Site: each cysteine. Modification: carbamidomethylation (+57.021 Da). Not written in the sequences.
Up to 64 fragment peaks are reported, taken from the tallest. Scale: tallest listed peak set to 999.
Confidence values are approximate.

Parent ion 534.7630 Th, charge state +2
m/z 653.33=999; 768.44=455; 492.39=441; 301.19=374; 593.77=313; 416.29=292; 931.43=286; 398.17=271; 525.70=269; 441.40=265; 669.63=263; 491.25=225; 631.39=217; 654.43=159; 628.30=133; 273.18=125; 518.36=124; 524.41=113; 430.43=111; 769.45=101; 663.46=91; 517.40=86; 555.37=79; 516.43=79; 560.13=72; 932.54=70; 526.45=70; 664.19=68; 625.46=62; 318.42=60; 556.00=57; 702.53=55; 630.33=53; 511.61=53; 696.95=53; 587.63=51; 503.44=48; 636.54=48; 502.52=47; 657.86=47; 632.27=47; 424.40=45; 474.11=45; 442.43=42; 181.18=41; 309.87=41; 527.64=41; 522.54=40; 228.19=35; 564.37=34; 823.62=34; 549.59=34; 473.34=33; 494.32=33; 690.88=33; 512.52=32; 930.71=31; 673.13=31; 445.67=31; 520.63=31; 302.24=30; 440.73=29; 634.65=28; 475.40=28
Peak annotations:
mz,ion
653.33,y5
768.44,y6
301.19,b2
416.29,b3
931.43,y7
398.17,b3-H2O
525.70,parent-H2O++
441.40,y3
654.43,y5 isotope
628.30,b5
273.18,a2
769.45,y6 isotope
932.54,y7 isotope
424.40,y3-NH3
442.43,y3 isotope
181.18,y1
Call: HYDPDFLR(+6)
Estimated confidence: almost certain, 99%
Chemical formula: C43[13C]6H67N13O14; Monoisotopic mass: 1067.5132 Da; Error: -1.6 ppm; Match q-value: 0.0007; From protein: N-acylethanolamine-hydrolyzing acid amidase (Naaa, Q9D7V9); Protein's organism: Mus musculus; Order not shown by the fragments: P4-D5, F6-L7

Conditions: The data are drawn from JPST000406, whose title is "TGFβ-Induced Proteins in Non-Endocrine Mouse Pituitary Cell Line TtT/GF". Origin (species): Mus musculus. The sample: strain: TtT/GF; material: cultured cells; silac mix: vehicle (light) and TGFβ (heavy); fraction: fraction 6. The peptides result from digestion with trypsin. Instrument for these spectra: LTQ Orbitrap. Fragment tolerance: 0.5 m/z.